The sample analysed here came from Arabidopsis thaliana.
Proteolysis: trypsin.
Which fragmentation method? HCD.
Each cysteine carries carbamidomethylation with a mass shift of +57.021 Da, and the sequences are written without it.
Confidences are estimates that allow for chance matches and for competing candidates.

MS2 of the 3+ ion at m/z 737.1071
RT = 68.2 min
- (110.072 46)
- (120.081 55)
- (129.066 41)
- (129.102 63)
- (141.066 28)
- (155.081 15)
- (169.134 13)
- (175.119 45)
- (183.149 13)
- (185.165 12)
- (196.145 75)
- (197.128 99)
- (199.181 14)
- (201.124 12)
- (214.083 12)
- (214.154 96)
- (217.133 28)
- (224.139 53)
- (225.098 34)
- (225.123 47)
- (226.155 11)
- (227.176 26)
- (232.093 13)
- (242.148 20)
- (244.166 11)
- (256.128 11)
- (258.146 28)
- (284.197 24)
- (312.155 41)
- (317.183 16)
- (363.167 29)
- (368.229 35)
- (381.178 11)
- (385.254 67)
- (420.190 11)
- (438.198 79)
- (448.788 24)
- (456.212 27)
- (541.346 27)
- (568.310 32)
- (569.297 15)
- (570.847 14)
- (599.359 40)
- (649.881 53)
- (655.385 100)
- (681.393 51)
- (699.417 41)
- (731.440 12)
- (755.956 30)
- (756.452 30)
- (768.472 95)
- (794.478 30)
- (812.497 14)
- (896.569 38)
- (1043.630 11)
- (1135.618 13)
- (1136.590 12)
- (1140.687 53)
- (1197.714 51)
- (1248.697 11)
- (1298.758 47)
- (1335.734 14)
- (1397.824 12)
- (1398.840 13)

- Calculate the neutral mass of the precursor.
  The m/z less the proton mass (1.00728), all multiplied by 3, is 2208.299 Da.

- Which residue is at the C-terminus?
  It is arginine (R).

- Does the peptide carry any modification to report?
  None to report.

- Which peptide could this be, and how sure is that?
  QLSSGLLLVTGPFKINGVPLR [high, 99%]

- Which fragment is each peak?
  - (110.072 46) ?
- (120.081 55) immonium F
- (129.066 41) ?
- (129.102 63) ?
- (141.066 28) ?
- (155.081 15) int(GP)
- (169.134 13) int(VP-CO)
- (175.119 45) y1
- (183.149 13) ?
- (185.165 12) ?
- (196.145 75) ?
- (197.128 99) int(VP)
- (199.181 14) int(LL-CO)
- (201.124 12) int(LS)
- (214.083 12) int(SSG-H2O)
- (214.154 96) a2
- (217.133 28) ?
- (224.139 53) b2-H2O
- (225.098 34) ?
- (225.123 47) b2-NH3
- (226.155 11) ?
- (227.176 26) int(LL)
- (232.093 13) int(SSG)
- (242.148 20) b2
- (244.166 11) ?
- (256.128 11) int(TGP)
- (258.146 28) int(SGL)
- (284.197 24) int(GLL)
- (312.155 41) b3-NH3
- (317.183 16) ?
- (363.167 29) ?
- (368.229 35) y3-NH3
- (381.178 11) ?
- (385.254 67) y3
- (420.190 11) ?
- (438.198 79) ?
- (448.788 24) y8++
- (456.212 27) b5-NH3
- (541.346 27) y5
- (568.310 32) b6-H2O
- (569.297 15) b6-NH3
- (570.847 14) y10++
- (599.359 40) y11++
- (649.881 53) y12++
- (655.385 100) y6
- (681.393 51) b7-H2O
- (699.417 41) ?
- (731.440 12) prec-NH3+++
- (755.956 30) y14++
- (756.452 30) y14++ isotope
- (768.472 95) y7
- (794.478 30) b8-H2O
- (812.497 14) b8
- (896.569 38) y8
- (1043.630 11) y9
- (1135.618 13) ?
- (1136.590 12) ?
- (1140.687 53) y10
- (1197.714 51) y11
- (1248.697 11) ?
- (1298.758 47) y12
- (1335.734 14) ?
- (1397.824 12) y13
- (1398.840 13) ?

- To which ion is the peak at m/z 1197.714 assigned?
  Ion: y11. m/z: 1197.714. Corresponds to the last 11 residues (GPFKINGVPLR), charge 1+.

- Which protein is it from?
  Large ribosomal subunit protein eL6z (RPL6A, Q9FZ76), residues 112 to 132; number of other genes with the same peptide: 1.

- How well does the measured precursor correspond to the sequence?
  A theoretical m/z of 737.1071 puts the error at 0.0 ppm.

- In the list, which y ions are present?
  y1, y3, y5, y6, y7, y8, y9, y10, y11, y12, y13 and y14.